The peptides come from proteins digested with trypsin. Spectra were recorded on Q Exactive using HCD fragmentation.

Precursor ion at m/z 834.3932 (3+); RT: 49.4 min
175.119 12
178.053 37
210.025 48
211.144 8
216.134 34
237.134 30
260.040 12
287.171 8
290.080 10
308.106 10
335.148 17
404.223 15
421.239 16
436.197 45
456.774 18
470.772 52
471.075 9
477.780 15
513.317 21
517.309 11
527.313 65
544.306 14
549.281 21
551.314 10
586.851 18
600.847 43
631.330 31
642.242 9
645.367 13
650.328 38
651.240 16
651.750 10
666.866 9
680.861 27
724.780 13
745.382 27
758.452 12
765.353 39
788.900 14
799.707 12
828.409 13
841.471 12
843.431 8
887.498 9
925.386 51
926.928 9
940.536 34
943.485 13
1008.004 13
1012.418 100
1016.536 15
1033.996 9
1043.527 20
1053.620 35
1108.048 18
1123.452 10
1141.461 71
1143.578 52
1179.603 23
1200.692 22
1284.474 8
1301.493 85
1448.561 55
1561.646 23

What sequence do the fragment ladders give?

Precursor m/z 834.3932 at 3+ works out to 2500.158 Da neutral mass.

y series, C-terminal residue first, counted from water plus a proton (19.018):
y1 175.119: +156.101 = R
y2 335.148: +160.029 = C(+57.02)
y3 436.197: +101.049 = T
y4 549.281: +113.084 = L/I
y5 650.328: +101.047 = T
y6 765.353: +115.025 = D
y7 925.386: +160.033 = C(+57.02)
y8 1012.418: +87.032 = S
y9 1141.461: +129.043 = E
y10 1301.493: +160.032 = C(+57.02)
y11 1448.561: +147.068 = F
y12 1561.646: +113.085 = L/I
Step from the final y ion to the whole peptide (MH+): 939.52 = a gap, left open

Beginning at a proton (1.007), read the b ions from the N-terminus:
b2 237.134: +236.127 = a gap that fits H + V (order open)
b 631.330: +394.196 = a gap, left open
b 841.471: +210.141 = a gap that fits L/I + P (order open)
b 940.536: +99.065 = V
b 1053.620: +113.084 = L/I
b 1200.692: +147.072 = F

What the steps support is [gap 236.127][gap 394.196][gap 210.141]VLFC[Carbamidomethyl]ESC[Carbamidomethyl]DTLTC[Carbamidomethyl]R; they leave the rest open. I and L are not distinguished.

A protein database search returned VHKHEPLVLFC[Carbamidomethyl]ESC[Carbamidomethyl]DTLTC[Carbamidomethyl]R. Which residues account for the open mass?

236.127 = VH (calculated 236.127)
394.196 = KHE (calculated 394.196)
210.141 = PL (calculated 210.137)
The whole peptide comes to 2500.166 Da, against 2500.158 measured.

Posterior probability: 0.99
Fragment matches: 175.12: y1, 335.15: y2, 436.20: y3, 549.28: y4, 650.33: y5, 765.35: y6, 925.39: y7, 1012.42: y8, 1141.46: y9, 1301.49: y10, 1448.56: y11, 724.78: y11²⁺, 1561.65: y12, 237.13: b2, 631.33: b5, 841.47: b7, 421.24: b7²⁺, 940.54: b8, 470.77: b8²⁺, 1053.62: b9, 527.31: b9²⁺, 1200.69: b10, 600.85: b10²⁺, 680.86: b11²⁺, 745.38: b12²⁺, 788.90: b13²⁺, 1123.45: y9-H2O, 1284.47: y10-NH3, 642.24: y10-H2O²⁺, 926.93: y15-H2O²⁺, 211.14: int. PL, 290.08: int. C[Carbamidomethyl]E, 308.11: int. FC[Carbamidomethyl]